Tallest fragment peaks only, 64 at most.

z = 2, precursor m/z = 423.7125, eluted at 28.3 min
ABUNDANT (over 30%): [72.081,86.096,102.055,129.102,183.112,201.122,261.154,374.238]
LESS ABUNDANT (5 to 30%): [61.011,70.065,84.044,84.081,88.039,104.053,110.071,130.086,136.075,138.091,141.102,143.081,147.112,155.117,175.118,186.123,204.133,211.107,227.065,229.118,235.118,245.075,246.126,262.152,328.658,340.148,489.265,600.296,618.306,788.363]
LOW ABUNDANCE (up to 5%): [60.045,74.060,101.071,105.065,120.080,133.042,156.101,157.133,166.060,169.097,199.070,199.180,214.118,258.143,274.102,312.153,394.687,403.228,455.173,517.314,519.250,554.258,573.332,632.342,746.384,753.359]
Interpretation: EVEDLGGK (0.99)
Elemental formula: C35H59N9O15
Theoretical neutral mass: 845.4131 Da
Precursor error: -3.1 ppm
Bonds covered: 6 of 7
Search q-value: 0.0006
Species: Mytilus edulis
Neutral mass: 845.410 Da
Residues the ladder does not order: E1-V2
Assignments:
imm. V 72.081
imm. E-H2O 84.044
imm. K-NH3 84.081
imm. L/I 86.096
imm. D 88.039
a1 102.055
y1-H2O 129.102
y1-NH3 130.086
y1 147.112
y2-H2O 186.123
a2 201.122
y2 204.133
b2-H2O 211.107
internal ED-H2O 227.065
b2 229.118
internal ED 245.075
y3 261.154
b3-H2O 340.148
y4 374.238
b4-H2O 455.173
y5 489.265
y6-H2O 600.296
y6 618.306

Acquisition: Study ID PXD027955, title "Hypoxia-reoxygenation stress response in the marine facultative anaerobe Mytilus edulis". The sample is from Mytilus edulis. Sample details: material: digestive gland mitochondria; extract: phosphoprotein enrichment; treatment: normoxic control. Digestion of the proteins employed trypsin. The experiment used Q Exactive as its mass spectrometer.